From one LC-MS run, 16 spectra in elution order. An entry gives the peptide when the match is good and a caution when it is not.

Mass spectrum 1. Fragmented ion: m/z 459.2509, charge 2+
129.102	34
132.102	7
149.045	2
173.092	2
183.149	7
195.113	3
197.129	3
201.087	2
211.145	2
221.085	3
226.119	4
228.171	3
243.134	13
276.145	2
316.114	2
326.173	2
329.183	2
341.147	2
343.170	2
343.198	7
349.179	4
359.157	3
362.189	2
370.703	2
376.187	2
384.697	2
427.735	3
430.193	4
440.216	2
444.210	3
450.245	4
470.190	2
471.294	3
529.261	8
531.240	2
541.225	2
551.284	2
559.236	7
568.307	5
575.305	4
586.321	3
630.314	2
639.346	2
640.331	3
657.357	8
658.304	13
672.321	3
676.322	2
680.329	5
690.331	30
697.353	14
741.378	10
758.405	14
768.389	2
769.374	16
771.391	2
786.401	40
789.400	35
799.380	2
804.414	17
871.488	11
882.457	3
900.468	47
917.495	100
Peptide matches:
#1 KVDKDAEL | 99%
Modifications: none
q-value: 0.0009
What each peak is: 132.102 is y1, 211.145 is b2-NH3, 228.171 is b2, 243.134 is y2-H2O, 316.114 is internal DAE, 326.173 is b3-NH3, 329.183 is b6 2+, 343.198 is b3, 359.157 is internal DKD, 384.697 is b7-H2O 2+, 430.193 is internal DKDA, 444.210 is internal KDAE, 450.245 is parent-H2O 2+, 471.294 is b4, 568.307 is b5-H2O, 575.305 is y5, 586.321 is b5, 639.346 is b6-H2O, 640.331 is b6-NH3, 657.357 is b6, 672.321 is y6-H2O, 690.331 is y6, 758.405 is a7, 768.389 is b7-H2O, 769.374 is b7-NH3, 771.391 is y7-H2O, 786.401 is b7, 789.400 is y7, 917.495 is parent

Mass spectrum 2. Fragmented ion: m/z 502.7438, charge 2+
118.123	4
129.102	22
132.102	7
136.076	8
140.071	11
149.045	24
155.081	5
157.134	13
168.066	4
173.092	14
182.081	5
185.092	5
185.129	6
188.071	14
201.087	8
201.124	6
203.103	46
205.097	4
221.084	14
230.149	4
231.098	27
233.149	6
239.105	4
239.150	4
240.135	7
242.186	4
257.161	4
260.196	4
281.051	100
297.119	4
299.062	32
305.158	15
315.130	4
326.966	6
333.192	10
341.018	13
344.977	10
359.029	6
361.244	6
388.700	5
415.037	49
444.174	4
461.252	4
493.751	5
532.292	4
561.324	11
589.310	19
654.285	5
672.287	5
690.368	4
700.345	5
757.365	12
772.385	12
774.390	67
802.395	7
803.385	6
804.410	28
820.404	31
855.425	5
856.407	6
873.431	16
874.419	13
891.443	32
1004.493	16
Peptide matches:
#1 TEGQGAQKW | 99%
Modifications: none
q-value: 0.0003
What each peak is: 203.103 is a2, 205.097 is y1, 231.098 is b2, 297.119 is internal EGQ-H2O, 315.130 is internal EGQ, 333.192 is y2, 461.252 is y3, 532.292 is y4, 589.310 is y5, 654.285 is b7-H2O, 700.345 is y6-NH3, 757.365 is y7-NH3, 774.390 is y7
Likely co-fragmented peptide: IADKTENTL (2+, m/z 502.77): 132.102 is y1, 185.129 is b2, 233.149 is y2, 772.385 is b7, 820.404 is y7, 873.431 is b8, 891.443 is y8

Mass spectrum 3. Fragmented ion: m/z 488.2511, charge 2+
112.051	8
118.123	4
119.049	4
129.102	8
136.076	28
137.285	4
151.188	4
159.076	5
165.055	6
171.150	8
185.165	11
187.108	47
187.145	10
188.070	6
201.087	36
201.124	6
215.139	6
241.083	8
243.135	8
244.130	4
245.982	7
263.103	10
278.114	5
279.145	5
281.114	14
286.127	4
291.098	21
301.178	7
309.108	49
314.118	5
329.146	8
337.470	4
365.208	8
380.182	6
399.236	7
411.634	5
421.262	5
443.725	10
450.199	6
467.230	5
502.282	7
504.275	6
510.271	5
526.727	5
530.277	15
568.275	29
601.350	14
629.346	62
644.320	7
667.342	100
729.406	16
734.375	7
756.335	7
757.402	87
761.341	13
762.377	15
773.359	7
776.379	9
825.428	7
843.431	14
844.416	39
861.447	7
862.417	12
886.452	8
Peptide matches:
#1 IERMVQEA | 99%
Modifications: none
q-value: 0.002
What each peak is: 201.087 is y2-H2O, 215.139 is a2, 243.135 is b2, 329.146 is y3-H2O, 399.236 is b3, 443.725 is b7 2+, 502.282 is a4, 530.277 is b4, 601.350 is a5, 629.346 is b5, 729.406 is a6, 757.402 is b6, 862.417 is y7, 886.452 is b7

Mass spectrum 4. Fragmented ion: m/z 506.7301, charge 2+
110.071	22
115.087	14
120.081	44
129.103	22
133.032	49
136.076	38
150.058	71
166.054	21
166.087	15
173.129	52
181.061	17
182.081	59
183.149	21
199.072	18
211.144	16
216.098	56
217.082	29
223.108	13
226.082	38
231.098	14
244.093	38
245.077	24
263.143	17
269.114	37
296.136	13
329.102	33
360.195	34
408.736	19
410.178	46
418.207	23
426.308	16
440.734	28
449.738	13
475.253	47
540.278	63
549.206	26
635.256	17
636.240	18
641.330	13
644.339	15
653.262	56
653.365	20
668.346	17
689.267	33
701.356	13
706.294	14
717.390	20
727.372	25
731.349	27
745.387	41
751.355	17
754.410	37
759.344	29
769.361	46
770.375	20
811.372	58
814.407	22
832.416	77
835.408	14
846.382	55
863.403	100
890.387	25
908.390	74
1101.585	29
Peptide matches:
#1 NENGHTPLM | 99%
Modifications: none
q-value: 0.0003
What each peak is: 110.071 is imm. H, 150.058 is y1, 216.098 is a2, 226.082 is b2-H2O, 244.093 is b2, 263.143 is y2, 296.136 is internal GHT, 360.195 is y3, 410.178 is internal NGHT, 635.256 is b6-H2O, 636.240 is b6-NH3, 653.262 is b6, 751.355 is y7-H2O, 769.361 is y7, 835.408 is a8, 846.382 is b8-NH3, 863.403 is b8

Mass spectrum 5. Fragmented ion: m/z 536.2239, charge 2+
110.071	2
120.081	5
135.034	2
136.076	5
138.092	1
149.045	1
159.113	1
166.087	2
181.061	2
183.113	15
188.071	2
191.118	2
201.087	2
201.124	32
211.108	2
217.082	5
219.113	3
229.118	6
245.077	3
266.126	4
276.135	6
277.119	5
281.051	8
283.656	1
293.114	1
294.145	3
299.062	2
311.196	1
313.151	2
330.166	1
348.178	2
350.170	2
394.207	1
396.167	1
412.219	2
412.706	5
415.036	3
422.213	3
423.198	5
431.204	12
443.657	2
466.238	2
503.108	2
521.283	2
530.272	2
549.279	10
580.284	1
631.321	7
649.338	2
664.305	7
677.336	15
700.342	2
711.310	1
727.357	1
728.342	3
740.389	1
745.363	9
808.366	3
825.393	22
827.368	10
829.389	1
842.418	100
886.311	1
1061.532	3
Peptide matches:
#1 DEYESRSW | 80%
What each peak is: 136.076 is imm. Y, 217.082 is a2, 245.077 is b2, 431.204 is y3-NH3, 664.305 is y5, 827.368 is y6
Likely co-fragmented peptide: EVPNTVHQF (2+, m/z 535.77): 166.087 is y1, 229.118 is b2, 294.145 is y2, 530.272 is y4, 631.321 is y5, 745.363 is y6, 842.418 is y7

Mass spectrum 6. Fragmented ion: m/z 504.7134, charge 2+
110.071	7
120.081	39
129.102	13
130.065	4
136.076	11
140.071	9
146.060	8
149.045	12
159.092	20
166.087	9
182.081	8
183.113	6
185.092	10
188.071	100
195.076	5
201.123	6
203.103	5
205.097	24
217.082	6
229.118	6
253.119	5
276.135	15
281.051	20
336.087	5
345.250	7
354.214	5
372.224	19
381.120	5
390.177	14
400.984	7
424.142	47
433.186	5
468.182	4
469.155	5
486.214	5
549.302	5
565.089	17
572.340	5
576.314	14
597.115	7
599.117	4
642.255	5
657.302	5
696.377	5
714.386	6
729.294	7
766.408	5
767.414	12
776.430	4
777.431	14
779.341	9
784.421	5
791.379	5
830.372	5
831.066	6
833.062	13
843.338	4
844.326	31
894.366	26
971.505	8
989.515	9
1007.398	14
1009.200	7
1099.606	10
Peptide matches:
#1 NEHSFNNF | 70%
What each peak is: 110.071 is imm. H, 120.081 is imm. F, 166.087 is y1, 468.182 is b4, 729.294 is b6, 843.338 is b7, 894.366 is y7

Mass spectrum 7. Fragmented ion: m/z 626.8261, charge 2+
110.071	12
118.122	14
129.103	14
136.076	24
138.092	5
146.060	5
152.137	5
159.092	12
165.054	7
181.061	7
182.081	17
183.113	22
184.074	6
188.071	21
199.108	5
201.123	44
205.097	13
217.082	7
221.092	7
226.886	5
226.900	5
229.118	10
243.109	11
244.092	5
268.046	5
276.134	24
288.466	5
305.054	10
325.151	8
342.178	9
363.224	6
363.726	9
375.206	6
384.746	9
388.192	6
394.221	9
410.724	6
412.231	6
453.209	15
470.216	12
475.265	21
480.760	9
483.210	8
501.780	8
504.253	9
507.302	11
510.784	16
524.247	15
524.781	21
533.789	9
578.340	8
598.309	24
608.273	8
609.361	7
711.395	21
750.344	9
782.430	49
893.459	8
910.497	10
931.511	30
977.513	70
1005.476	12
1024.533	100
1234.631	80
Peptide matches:
#1 EVNQALKGHAW | 99%
Modifications: none
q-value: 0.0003
What each peak is: 110.071 is imm. H, 159.092 is imm. W, 201.123 is a2, 205.097 is y1, 229.118 is b2, 243.109 is internal NQ, 276.134 is y2, 325.151 is b3-H2O, 342.178 is internal VNQ, 394.221 is internal KGHA, 453.209 is b4-H2O, 470.216 is y4, 504.253 is y9-NH3 2+, 524.247 is b5-H2O, 524.781 is b10 2+, 598.309 is y5, 711.395 is y6, 782.430 is y7, 893.459 is y8-NH3, 910.497 is y8, 977.513 is b9, 1024.533 is y9

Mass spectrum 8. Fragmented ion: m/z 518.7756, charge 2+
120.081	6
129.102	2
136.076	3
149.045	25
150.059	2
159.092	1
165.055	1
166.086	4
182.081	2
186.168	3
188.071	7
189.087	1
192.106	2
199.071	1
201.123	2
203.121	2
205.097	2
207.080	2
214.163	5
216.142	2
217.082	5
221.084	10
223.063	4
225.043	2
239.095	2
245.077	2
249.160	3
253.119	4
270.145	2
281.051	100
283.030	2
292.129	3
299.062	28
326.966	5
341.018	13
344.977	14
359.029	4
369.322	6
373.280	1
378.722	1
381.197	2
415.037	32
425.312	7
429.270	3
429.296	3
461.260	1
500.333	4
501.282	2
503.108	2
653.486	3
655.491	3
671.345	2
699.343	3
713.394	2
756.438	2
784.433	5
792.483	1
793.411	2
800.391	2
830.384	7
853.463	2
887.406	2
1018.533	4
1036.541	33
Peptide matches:
#1 DEKRALASF | 90%
Modifications: none
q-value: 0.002
What each peak is: 120.081 is imm. F, 166.086 is y1, 217.082 is a2, 245.077 is b2, 253.119 is y2, 461.260 is y8 2+, 713.394 is b6, 756.438 is a7, 784.433 is b7, 1036.541 is parent

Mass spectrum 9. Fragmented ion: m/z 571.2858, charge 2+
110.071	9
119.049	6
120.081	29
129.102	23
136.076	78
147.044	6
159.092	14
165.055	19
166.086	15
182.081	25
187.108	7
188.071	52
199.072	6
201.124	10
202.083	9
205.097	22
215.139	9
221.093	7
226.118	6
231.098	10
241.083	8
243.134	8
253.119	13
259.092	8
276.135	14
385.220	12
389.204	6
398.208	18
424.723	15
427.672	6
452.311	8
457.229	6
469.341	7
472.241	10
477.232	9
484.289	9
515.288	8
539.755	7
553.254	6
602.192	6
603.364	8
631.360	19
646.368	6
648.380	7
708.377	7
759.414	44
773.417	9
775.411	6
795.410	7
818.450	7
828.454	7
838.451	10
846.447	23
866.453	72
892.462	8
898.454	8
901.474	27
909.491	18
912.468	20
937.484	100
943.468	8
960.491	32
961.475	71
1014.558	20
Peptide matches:
#1 VERVFQSNY | 99%
Modifications: none
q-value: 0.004
What each peak is: 120.081 is imm. F, 136.076 is imm. Y, 182.081 is y1, 201.124 is a2, 385.220 is b3, 457.229 is y7 2+, 484.289 is b4, 603.364 is a5, 631.360 is b5, 759.414 is b6, 818.450 is a7, 846.447 is b7, 943.468 is b8-NH3, 960.491 is b8

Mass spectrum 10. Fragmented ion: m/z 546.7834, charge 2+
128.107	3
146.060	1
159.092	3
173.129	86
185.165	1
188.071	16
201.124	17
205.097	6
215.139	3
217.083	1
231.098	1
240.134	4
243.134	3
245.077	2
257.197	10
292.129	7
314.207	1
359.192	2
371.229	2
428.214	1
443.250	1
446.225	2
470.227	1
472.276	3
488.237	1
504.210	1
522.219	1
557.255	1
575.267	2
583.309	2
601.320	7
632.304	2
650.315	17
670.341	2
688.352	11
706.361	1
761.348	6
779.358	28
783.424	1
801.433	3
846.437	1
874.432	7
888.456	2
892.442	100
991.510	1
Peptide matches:
#1 TVIEKTESW | 99%
Modifications: none
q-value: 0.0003
What each peak is: 159.092 is imm. W, 173.129 is a2, 201.124 is b2, 205.097 is y1, 215.139 is internal IE-CO, 217.083 is internal ES, 231.098 is internal TE, 243.134 is internal IE, 292.129 is y2, 314.207 is b3, 359.192 is internal EKT, 371.229 is internal IEK, 443.250 is b4, 446.225 is internal KTES, 472.276 is internal IEKT, 488.237 is internal EKTE, 504.210 is y4-H2O, 522.219 is y4, 632.304 is y5-H2O, 650.315 is y5, 761.348 is y6-H2O, 779.358 is y6, 783.424 is b7-H2O, 801.433 is b7, 874.432 is y7-H2O, 892.442 is y7, 991.510 is y8

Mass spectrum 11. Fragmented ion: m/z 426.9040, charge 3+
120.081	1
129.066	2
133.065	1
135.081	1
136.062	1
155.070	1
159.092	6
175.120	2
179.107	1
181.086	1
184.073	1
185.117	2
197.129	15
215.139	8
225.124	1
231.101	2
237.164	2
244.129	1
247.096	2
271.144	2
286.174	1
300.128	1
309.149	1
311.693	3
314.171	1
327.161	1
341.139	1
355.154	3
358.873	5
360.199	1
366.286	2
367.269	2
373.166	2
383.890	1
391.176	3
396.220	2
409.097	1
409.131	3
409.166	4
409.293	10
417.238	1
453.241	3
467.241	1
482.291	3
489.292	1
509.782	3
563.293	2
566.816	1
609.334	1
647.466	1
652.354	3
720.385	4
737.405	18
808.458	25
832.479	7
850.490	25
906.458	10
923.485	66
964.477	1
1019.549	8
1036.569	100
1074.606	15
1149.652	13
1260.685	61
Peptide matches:
#1 ELIDRYKRW | 99%
Modifications: none
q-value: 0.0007
What each peak is: 159.092 is imm. W, 215.139 is a2, 225.124 is b2-H2O, 383.890 is y8 3+, 396.220 is y5-NH3 2+, 489.292 is y3, 509.782 is y7-H2O 2+, 563.293 is internal DRYK, 566.816 is y8-NH3 2+, 609.334 is b5-H2O, 652.354 is y4, 808.458 is y5, 906.458 is y6-NH3, 923.485 is y6, 1019.549 is y7-NH3, 1036.569 is y7, 1074.606 is b8, 1149.652 is y8

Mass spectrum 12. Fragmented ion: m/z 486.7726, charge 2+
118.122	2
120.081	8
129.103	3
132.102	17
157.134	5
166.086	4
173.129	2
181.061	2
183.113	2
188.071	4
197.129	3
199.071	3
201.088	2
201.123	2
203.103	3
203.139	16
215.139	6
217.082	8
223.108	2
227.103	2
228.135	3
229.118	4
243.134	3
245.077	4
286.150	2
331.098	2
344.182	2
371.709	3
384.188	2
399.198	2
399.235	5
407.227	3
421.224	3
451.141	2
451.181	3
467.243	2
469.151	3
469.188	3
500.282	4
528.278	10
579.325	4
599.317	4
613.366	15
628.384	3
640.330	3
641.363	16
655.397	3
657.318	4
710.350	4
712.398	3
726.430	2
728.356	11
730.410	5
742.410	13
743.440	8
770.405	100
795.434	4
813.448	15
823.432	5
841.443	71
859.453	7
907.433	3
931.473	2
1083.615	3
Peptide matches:
#1 LERELEAL | 98%
Modifications: none
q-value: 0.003
What each peak is: 132.102 is y1, 201.088 is internal EA, 203.139 is y2, 215.139 is a2, 243.134 is b2, 286.150 is internal ER, 399.235 is b3, 421.224 is b7 2+, 500.282 is a4, 528.278 is b4, 613.366 is a5, 641.363 is b5, 712.398 is y6-H2O, 730.410 is y6, 742.410 is a6, 770.405 is b6, 813.448 is a7, 823.432 is b7-H2O, 841.443 is b7, 859.453 is y7

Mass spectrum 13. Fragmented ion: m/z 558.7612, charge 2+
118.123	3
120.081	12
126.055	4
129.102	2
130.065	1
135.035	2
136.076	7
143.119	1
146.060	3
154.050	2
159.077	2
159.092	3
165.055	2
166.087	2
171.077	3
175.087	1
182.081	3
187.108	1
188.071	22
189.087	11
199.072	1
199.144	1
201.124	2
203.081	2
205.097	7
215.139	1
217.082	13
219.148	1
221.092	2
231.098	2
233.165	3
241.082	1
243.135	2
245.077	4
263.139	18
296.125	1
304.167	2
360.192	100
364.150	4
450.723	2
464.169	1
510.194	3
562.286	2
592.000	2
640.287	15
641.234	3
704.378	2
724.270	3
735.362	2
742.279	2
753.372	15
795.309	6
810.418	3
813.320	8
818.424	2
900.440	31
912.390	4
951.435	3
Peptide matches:
#1 SEFICRNTF | 99%
Modifications: none
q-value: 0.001
What each peak is: 120.081 is imm. F, 166.087 is y1, 189.087 is a2, 199.072 is b2-H2O, 217.082 is b2, 364.150 is b3, 450.723 is y7 2+, 640.287 is y5, 735.362 is y6-H2O, 753.372 is y6, 900.440 is y7, 951.435 is b8

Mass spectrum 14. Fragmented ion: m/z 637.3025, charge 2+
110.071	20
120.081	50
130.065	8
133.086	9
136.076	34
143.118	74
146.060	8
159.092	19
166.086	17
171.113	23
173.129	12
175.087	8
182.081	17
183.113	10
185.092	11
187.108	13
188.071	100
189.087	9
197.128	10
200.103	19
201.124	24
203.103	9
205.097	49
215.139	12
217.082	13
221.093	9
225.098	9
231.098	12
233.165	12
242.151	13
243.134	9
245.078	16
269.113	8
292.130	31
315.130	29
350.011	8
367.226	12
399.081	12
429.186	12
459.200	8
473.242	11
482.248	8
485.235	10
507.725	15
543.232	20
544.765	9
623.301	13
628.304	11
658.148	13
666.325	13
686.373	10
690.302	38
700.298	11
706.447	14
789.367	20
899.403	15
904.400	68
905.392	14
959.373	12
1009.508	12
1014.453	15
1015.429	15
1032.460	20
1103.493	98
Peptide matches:
#1 AVAQDVFNHSW | 99%
Modifications: none
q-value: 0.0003
What each peak is: 110.071 is imm. H, 120.081 is imm. F, 143.118 is a2, 159.092 is imm. W, 171.113 is b2, 200.103 is internal AQ, 205.097 is y1, 225.098 is internal HS, 242.151 is b3, 292.130 is y2, 315.130 is internal AQD, 429.186 is y3, 485.235 is b5, 507.725 is y8-H2O 2+, 543.232 is y4, 628.304 is parent-H2O 2+, 690.302 is y5, 789.367 is y6, 904.400 is y7, 1014.453 is y8-H2O, 1015.429 is y8-NH3, 1032.460 is y8, 1103.493 is y9

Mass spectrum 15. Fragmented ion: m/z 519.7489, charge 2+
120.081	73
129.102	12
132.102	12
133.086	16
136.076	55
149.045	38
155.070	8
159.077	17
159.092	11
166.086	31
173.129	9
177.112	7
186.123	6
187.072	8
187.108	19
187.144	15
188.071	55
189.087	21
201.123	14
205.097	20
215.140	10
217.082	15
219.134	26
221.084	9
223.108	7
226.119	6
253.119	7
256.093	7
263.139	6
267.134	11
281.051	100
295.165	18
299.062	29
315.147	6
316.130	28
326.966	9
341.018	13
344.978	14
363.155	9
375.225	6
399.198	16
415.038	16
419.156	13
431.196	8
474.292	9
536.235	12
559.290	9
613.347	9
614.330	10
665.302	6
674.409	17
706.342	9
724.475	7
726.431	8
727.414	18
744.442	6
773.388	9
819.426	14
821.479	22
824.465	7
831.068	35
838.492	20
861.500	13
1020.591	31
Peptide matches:
#1 DASYVVAQW | 99%
Modifications: none
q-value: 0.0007
What each peak is: 136.076 is imm. Y, 159.077 is a2, 159.092 is imm. W, 187.072 is b2, 205.097 is y1, 256.093 is b3-H2O, 315.147 is y2-H2O, 316.130 is y2-NH3, 419.156 is b4-H2O, 536.235 is b5, 706.342 is b7

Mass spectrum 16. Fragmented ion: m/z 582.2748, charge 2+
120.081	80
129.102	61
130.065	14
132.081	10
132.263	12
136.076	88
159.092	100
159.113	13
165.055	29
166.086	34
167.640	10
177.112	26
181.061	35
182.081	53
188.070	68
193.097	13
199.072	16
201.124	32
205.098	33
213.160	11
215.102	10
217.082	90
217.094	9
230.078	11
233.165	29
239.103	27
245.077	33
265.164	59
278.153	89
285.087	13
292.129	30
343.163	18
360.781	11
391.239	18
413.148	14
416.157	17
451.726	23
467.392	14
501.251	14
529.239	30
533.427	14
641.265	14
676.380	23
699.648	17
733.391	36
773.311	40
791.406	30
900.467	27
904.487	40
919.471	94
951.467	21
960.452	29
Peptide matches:
#1 DEWDNLIKM | 95%
Modifications: none
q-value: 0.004
What each peak is: 159.092 is imm. W, 217.082 is a2, 245.077 is b2, 278.153 is y2, 343.163 is internal DNL, 391.239 is y3, 413.148 is b3-H2O, 416.157 is internal WDN, 451.726 is y7-NH3 2+, 529.239 is internal WDNL, 733.391 is y6, 773.311 is b6, 919.471 is y7

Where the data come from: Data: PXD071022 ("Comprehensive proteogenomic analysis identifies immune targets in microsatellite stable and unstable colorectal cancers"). The sample derives from Homo sapiens. Sample details: material: primary tumor tissue (large intestine); clinical group: colorectal adenocarcinoma; extract: HLA class I peptides (W6/32 immunoprecipitation). Take into account that no protease digestion was applied to these peptides. Which instrument? Orbitrap Ascend.